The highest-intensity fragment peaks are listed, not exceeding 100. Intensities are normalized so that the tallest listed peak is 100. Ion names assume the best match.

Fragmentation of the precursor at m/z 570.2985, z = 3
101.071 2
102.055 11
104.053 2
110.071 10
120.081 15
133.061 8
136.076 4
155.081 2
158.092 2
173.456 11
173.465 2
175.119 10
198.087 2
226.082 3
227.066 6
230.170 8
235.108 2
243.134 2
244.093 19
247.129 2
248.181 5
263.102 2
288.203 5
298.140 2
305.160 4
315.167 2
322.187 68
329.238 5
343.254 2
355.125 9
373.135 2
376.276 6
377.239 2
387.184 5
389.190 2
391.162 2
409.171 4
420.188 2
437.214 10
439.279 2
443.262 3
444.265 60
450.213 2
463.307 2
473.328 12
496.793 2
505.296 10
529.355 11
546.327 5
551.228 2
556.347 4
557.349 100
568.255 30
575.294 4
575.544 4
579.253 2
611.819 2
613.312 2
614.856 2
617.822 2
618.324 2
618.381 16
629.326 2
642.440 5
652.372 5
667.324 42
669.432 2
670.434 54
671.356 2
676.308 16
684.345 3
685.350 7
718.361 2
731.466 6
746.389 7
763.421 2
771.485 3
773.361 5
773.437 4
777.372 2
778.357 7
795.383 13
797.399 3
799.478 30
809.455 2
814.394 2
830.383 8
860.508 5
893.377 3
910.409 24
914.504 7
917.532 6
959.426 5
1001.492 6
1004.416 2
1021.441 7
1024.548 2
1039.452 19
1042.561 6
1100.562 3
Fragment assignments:
m/z 175.119: y1 +R
m/z 322.187: y2 +F
m/z 437.214: y3 +D
m/z 568.255: y4 +M
m/z 667.324: y5 +V
m/z 795.383: y6 +Q
m/z 910.409: y7 +N(deam)
m/z 1039.452: y8 +E
m/z 329.238: b1 +(tmt)-V
m/z 444.265: b2 +D
m/z 557.349: b3 +I
m/z 670.434: b4 +I
m/z 799.478: b5 +E
m/z 914.504: b6 +N(deam)
m/z 1042.561: b7 +Q
m/z 158.092: y1-NH3
m/z 305.160: y2-NH3
m/z 420.188: y3-NH3
m/z 551.228: y4-NH3
m/z 777.372: y6-H2O
m/z 778.357: y6-NH3
m/z 389.190: y6-H2O++
m/z 893.377: y7-NH3
m/z 1021.441: y8-H2O
m/z 1024.548: b7-H2O
m/z 529.355: a3
m/z 642.440: a4
m/z 771.485: a5
m/z 235.108: internal-DF-CO
m/z 243.134: internal-IE
m/z 244.093: internal-N(deam)Q
m/z 263.102: internal-DF
m/z 355.125: internal-EN(deam)Q-H2O
m/z 373.135: internal-EN(deam)Q
m/z 101.071: imm Q
m/z 102.055: imm E
m/z 104.053: imm M
m/z 120.081: imm F
m/z 230.170: tag ion
Candidate sequences:
1. (tmt)-VDIIEN(deam)QVMDFR, probability 99%
Monoisotopic mass: 1707.8705 Da
Precursor error: +1.9 ppm
Backbone bonds with an ion: 11 of 11
Species: Homo sapiens
Neutral mass: 1707.874 Da

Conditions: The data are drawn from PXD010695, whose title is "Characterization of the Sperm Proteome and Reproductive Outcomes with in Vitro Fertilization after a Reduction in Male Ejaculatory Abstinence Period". organism=Homo sapiens. Experimental condition: material: sperm from semen; clinical group: normal. Enzyme used for proteolysis: trypsin. The mass spectrometer used was Orbitrap Fusion, with HCD as the fragmentation method.